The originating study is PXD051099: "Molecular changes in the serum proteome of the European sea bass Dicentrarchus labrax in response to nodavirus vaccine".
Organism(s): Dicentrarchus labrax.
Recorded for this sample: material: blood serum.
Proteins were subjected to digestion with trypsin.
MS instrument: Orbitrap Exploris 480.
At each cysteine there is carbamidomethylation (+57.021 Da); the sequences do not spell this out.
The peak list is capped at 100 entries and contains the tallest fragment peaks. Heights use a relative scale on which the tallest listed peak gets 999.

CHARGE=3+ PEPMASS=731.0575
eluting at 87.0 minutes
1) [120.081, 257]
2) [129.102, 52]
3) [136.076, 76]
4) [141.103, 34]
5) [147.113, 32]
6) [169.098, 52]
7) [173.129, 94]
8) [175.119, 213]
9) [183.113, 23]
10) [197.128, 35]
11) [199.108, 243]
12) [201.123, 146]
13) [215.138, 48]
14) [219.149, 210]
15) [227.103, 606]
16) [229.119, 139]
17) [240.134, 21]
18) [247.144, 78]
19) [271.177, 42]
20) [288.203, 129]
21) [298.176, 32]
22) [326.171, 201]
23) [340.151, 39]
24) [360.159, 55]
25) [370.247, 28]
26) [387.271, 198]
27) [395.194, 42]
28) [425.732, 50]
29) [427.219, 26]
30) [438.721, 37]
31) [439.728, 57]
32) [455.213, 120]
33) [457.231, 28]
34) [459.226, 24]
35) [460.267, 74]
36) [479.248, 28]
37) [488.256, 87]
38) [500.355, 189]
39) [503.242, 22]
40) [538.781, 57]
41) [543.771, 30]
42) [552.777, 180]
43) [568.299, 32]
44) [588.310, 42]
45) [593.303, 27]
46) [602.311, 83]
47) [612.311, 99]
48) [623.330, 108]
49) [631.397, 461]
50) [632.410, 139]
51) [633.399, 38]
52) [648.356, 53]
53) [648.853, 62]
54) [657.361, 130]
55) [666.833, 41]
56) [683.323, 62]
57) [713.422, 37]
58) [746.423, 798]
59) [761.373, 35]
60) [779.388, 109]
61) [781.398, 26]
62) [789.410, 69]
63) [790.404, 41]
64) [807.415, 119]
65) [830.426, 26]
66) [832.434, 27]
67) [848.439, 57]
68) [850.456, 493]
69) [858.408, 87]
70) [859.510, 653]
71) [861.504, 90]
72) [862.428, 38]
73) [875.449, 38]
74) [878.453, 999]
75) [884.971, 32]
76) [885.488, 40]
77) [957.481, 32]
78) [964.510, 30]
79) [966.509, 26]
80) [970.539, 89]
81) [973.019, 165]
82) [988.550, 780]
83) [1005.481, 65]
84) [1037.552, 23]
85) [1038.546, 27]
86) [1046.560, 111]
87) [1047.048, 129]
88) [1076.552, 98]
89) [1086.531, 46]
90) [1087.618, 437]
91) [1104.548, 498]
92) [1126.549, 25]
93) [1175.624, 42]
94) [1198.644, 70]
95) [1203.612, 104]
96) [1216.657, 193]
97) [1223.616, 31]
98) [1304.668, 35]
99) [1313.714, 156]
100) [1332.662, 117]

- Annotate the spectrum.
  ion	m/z
imm F	120.081
imm Y	136.076
internal AP-CO	141.103
internal AP	169.098
y1	175.119
internal PE-CO	199.108
internal EV-CO	201.123
a2	219.149
internal PE	227.103
internal EV	229.119
b2	247.144
y2-NH3	271.177
y2	288.203
internal PEV	326.171
internal LDM	360.159
y3-NH3	370.247
y3	387.271
b8(2+)	439.728
internal PEVE	455.213
internal VELD	457.231
internal DMLV	459.226
b4	460.267
b9-H2O(2+)	479.248
b9(2+)	488.256
y4	500.355
b10-H2O(2+)	543.771
b10(2+)	552.777
internal PEVEL	568.299
b11-H2O(2+)	593.303
b11(2+)	602.311
b5	623.330
y5	631.397
y11-H2O(2+)	648.356
y11-NH3(2+)	648.853
y11(2+)	657.361
b12(2+)	666.833
internal PEVELD	683.323
y6	746.423
b7-H2O	789.410
b7	807.415
a8	850.456
y7	859.510
b8	878.453
y17-NH3(2+)	964.510
y8-H2O	970.539
y17(2+)	973.019
y8	988.550
y18-H2O(2+)	1037.552
a10	1076.552
b10-H2O	1086.531
y9	1087.618
b10	1104.548
a11	1175.624
y10-H2O	1198.644
b11	1203.612
y10	1216.657
a12	1304.668
y11	1313.714
b12	1332.662

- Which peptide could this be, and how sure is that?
  1) VFGRYPSAPEVELDMLVIR, probability 99%